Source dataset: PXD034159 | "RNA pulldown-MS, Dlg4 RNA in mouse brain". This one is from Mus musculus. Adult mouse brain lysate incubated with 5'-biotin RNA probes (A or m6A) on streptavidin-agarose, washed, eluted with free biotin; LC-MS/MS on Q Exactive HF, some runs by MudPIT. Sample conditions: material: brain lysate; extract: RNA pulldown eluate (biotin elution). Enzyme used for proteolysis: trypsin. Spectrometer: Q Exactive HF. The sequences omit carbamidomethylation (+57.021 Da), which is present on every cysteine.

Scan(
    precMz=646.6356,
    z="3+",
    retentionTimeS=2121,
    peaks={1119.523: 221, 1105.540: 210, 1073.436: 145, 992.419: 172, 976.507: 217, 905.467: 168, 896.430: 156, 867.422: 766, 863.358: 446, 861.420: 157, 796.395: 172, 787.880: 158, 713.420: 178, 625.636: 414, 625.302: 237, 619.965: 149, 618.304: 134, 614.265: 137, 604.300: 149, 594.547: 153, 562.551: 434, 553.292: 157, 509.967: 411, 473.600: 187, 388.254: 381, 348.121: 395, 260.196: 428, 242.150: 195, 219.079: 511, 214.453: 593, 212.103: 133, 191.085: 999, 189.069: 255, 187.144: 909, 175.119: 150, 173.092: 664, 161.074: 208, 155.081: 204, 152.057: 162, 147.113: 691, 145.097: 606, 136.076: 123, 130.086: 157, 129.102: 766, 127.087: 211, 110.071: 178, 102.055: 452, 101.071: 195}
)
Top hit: M[+15.9949]AEQDNKEAQEM[+15.9949]IGALK, 0.99
Modified residues: oxidation on M1 and oxidation on M12
Formula: C78H132N22O31S2
Calculated monoisotopic mass: 1936.8870 Da
Share of listed intensity explained: 43%
Backbone bonds with an ion: 7 of 16
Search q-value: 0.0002
Protein match: Cytospin-A (Specc1l, Q2KN98)
Protein positions: 523-539
Organism: Mus musculus
Annotated peaks: 101.071: imm. Q, 102.055: imm. E, 129.102: y1-H2O, 130.086: y1-NH3, 147.113: y1, 155.081: b2-CH4SO, 191.085: a2, 219.079: b2, 242.150: internal IGA, 260.196: y2, 348.121: b3, 388.254: y4, 625.302: precursor-CH4SO³⁺, 625.636: precursor-CH4SO³⁺+i, 713.420: y7-CH4SO, 905.467: y8, 976.507: y9